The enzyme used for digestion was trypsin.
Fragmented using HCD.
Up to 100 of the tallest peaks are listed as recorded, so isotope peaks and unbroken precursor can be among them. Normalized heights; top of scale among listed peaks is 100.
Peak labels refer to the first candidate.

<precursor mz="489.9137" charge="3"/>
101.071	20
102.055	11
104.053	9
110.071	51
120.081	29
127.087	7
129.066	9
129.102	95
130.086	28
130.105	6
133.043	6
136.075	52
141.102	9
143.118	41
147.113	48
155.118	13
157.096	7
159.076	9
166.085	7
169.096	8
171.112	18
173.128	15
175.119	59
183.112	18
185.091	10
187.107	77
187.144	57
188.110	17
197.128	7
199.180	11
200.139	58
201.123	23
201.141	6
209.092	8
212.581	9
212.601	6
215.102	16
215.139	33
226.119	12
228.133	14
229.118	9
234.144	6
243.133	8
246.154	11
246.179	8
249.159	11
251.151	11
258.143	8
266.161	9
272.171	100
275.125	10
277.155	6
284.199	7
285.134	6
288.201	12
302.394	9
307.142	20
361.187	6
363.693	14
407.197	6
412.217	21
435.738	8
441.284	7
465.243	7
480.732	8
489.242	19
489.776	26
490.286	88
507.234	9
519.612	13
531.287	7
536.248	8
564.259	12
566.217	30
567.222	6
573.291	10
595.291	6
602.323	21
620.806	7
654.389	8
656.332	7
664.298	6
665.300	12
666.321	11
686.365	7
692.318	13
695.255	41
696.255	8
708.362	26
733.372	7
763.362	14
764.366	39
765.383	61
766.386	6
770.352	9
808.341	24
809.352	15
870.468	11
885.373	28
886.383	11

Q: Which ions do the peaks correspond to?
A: 129.102: y1-H2O, 130.086: y1-NH3, 130.105: y1-H2O isotope, 133.043: imm(C(cam)), 136.075: imm(Y), 147.113: y1, 200.139: a2, 201.141: a2 isotope, 228.133: b2, 285.134: y4 2+, 307.142: y2, 507.234: y9 2+, 564.259: y10 2+, 620.806: y11 2+, 770.352: y7, 885.373: y8, 886.383: y8 isotope

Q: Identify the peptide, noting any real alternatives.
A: NIINKDGGSYVC[+57.0215]K [firm]

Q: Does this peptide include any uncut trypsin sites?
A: Missed after K5; count 1.

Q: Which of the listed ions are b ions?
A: b2.

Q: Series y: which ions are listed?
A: y1, y2, y4, y7, y8, y9, y10 and y11.